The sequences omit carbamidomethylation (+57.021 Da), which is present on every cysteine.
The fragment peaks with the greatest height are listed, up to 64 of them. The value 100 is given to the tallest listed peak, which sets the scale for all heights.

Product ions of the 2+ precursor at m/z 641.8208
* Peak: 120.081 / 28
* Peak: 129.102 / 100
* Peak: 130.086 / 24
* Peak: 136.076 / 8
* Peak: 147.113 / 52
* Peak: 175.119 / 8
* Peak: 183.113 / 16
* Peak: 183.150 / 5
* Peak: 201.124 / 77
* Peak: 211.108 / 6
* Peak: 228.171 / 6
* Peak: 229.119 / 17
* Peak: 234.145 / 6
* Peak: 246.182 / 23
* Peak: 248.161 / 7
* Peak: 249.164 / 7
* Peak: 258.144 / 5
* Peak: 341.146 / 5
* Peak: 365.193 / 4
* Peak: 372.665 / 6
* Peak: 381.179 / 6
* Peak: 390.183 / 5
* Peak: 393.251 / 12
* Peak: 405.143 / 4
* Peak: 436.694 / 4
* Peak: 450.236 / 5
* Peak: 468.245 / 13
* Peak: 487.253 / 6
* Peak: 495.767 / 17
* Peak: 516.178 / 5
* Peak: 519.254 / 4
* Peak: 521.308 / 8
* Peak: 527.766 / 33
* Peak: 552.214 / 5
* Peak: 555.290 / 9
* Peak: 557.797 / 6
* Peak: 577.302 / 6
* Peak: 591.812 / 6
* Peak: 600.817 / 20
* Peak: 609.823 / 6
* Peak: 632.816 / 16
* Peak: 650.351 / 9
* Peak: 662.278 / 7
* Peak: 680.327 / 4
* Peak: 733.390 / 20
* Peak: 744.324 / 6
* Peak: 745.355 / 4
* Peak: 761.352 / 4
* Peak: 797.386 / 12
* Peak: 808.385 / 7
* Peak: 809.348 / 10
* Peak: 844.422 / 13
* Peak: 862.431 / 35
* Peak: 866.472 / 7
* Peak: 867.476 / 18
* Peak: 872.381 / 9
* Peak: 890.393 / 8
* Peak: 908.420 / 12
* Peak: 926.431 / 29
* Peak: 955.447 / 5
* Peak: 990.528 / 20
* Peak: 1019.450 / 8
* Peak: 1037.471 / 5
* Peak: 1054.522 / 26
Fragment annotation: y1 147.11, y2 246.18, y3 393.25, y4 521.31, y5 650.35, y6 797.39, y7 926.43, y8 1054.52, y8(2+) 527.77, y9(2+) 577.30, b2 229.12, b7 890.39, b8 1037.47, y1-18 129.10, y1-17 130.09, y2-18 228.17, y6-64 733.39, y7-64 862.43, y7-18 908.42, y8-64 990.53, y8-64(2+) 495.77, y8-17(2+) 519.25, b2-18 211.11, b4-18 468.25, b6-18 744.32, b6-18(2+) 372.67, b7-18 872.38, b7-18(2+) 436.69, b8-18 1019.45, a2 201.12, precursor-64(2+) 609.82, precursor-18(2+) 632.82, int KE 258.14, int M(ox)EQ 405.14, int M(ox)EQF 552.21, immonium F 120.08
Putative peptide: EVKEM(ox)EQFVK, probability 99%
Mods: oxidation on M5
Elemental formula: C56H91N13O19S
Mass error: -0.3 ppm
Cleavages seen: 9 of 9
Source protein: Testin (TES, Q9UGI8)
Location: 171-180
Measured neutral mass: 1281.627 Da

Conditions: Organism of origin: Homo sapiens. Sample details: clinical group: histologically normal; time: adult; material: natural killer cells; extract: SDS-PAGE gel protein fractionation; method: gel fractionation, LTQ Orbitrap Elite; fraction: 15. The proteins had been digested by trypsin. Ion dissociation was performed by HCD.